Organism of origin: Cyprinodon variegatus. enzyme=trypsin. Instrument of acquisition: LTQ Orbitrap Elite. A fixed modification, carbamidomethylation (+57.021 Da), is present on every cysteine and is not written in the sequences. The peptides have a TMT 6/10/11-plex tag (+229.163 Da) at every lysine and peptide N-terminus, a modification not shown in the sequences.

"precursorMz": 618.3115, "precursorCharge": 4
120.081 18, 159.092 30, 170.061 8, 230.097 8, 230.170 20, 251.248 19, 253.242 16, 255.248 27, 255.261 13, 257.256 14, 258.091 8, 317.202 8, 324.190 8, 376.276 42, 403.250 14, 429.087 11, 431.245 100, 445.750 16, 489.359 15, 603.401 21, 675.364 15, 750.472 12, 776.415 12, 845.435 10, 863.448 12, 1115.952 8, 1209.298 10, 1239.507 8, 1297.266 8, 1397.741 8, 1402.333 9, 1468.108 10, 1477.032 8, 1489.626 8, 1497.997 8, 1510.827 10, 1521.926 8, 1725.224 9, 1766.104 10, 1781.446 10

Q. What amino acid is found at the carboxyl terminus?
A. K, lysine.

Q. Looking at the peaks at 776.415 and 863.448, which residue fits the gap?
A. Difference 87.033, in line with serine (S) (residue mass 87.032).

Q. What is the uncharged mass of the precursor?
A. Computed: 2469.217 Da. Method: (m/z − 1.00728) × 4.

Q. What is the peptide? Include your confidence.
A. SNPFTSWNDAPCNFNLK [99%]

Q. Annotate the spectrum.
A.
b2	431.25
y1	376.28
W immonium	159.09
y3	603.40
cleaved tag	230.17
F immonium	120.08
y2	489.36
b4	675.36
a2	403.25
b5	776.42
y4	750.47
b6	863.45
b6-H2O	845.44
int. PC-CO	230.10
b1	317.20
int. PC	258.09